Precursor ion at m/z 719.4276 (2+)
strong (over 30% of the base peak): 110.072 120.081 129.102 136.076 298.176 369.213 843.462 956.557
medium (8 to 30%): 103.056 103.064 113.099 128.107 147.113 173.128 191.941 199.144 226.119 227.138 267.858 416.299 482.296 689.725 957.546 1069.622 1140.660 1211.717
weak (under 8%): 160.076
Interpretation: [Acetyl]-IAAAILNTPDLRK, 0.85
Chemical formula: C64H112N18O19; Calculated mass: 1436.8351 Da; Bond coverage: 7 of 12; From protein: Aspartate aminotransferase, mitochondrial (GOT2, P00505); Location: 326-338; Order not shown by the fragments: I1-A2, N7-D10, L11-R12
Fragment annotation: b3 at 298.176, b4 at 369.213, y8 at 956.557, y7 at 843.462, y1-H2O at 129.102, b2 at 227.138, y3 at 416.299, a1 at 128.107, b5 at 482.296, y9 at 1069.622, y11 at 1211.717, y10 at 1140.660, a2 at 199.144, y1 at 147.113

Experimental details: The sample under study is from Homo sapiens. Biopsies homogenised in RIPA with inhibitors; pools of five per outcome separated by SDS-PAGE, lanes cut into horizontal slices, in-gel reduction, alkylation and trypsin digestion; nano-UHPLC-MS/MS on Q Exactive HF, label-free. Peptides were produced with trypsin as the protease. Instrument = Q Exactive HF.